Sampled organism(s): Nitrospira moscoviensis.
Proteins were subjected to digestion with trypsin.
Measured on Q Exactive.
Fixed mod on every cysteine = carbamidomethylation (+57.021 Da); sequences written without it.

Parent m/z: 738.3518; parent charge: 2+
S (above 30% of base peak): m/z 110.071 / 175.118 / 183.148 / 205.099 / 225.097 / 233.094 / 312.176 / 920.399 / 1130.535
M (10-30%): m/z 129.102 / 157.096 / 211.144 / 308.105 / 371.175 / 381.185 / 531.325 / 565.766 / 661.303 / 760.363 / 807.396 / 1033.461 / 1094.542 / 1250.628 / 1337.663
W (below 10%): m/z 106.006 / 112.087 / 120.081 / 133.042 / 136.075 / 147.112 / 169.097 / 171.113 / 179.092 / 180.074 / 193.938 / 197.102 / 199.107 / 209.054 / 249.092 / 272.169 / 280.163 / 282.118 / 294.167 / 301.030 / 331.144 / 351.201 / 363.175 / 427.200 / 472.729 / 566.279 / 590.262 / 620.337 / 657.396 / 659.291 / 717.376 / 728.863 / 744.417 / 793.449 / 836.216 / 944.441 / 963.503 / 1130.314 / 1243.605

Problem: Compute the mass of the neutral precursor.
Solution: With 1.00728 as the proton mass, (m/z − 1.00728) × 2 = 1474.689 Da.

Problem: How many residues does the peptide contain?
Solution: The peptide is 12 residues long.

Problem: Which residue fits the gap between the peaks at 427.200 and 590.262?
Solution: gap=163.062; residue=tyrosine (Y); residue mass=163.063

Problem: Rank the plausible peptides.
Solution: TMLPLCVAYDHR
Confidence: fairly high, 90%

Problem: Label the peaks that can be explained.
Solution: 110.071 H immonium, 112.087 R-NH3 immonium, 133.042 C(cam) immonium, 136.075 Y immonium, 171.113 int. VA, 175.118 y1, 183.148 int. LP-CO, 205.099 a2, 211.144 int. LP, 233.094 b2, 294.167 y2-H2O, 312.176 y2, 331.144 int. CVA, 371.175 int. PLC, 427.200 y3, 565.766 y9++, 590.262 y4, 661.303 y5, 760.363 y6, 920.399 y7, 1130.535 y9, 1243.605 y10
Likely also present: HSGVMFVADVAVSR (2+, m/z 737.87): 225.097 b2, 282.118 b3, 381.185 b4, 531.325 y5, 659.291 b6